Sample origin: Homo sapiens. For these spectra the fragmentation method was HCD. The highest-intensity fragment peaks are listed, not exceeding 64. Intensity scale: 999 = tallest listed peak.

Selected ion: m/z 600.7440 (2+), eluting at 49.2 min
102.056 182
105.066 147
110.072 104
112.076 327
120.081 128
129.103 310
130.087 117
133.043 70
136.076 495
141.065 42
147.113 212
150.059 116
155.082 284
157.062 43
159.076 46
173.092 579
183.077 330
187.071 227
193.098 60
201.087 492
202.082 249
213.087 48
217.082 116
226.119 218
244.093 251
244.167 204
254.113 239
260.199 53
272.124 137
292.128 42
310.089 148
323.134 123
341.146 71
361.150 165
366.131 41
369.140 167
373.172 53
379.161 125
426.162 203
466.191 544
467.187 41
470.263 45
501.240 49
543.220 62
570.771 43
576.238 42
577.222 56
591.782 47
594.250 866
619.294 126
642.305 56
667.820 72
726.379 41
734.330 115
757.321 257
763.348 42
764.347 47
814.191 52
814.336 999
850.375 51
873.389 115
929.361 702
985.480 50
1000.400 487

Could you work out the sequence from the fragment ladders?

The precursor at m/z 600.7440 with charge 2+ has a neutral mass of 1199.473 Da.

y series, C-terminal end first, starting from the mass of water plus a proton (19.018):
y1 150.059: +131.041 = M
y2 310.089: +160.030 = C(+57.02)
y3 466.191: +156.102 = R
y4 594.250: +128.059 = Q
y6 814.336: +220.086 = a gap that could be G + Y
y7 929.361: +115.025 = D
y8 1000.400: +71.039 = A
From: last y ion; to: whole peptide (MH+); difference: 200.08 = a gap that could be A + E

In the b series, reading runs from the N-terminus and begins at a proton (1.007):
b2 201.087: +200.080 = a gap that could be A + E
b3 272.124: +71.037 = A

That gives [gap 200.080]AD[gap 220.086]QRC(+57.02)M; these steps do not settle the rest.

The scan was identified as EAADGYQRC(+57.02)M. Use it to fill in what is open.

The gap of 200.080 is EA, calculated 200.080.
The gap of 220.086 is GY, calculated 220.085.
Total: 1199.470 Da calculated, 1199.473 Da from the precursor.

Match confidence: almost certain
Labelled peaks:
814.34 y6
594.25 y4
929.36 y7
173.09 a2
466.19 y3
136.08 imm Y
201.09 b2
1000.40 y8
183.08 b2-H2O
244.09 int(ADG)
254.11 b3-H2O
187.07 int(AD)
426.16 b5-H2O
102.06 a1
369.14 b4-H2O
310.09 y2
272.12 b3
379.16 y5^2
150.06 y1
873.39 b8-H2O
133.04 imm C(cam)
577.22 y4-NH3
159.08 int(AD-CO)
292.13 int(YQ)
576.24 y4-H2O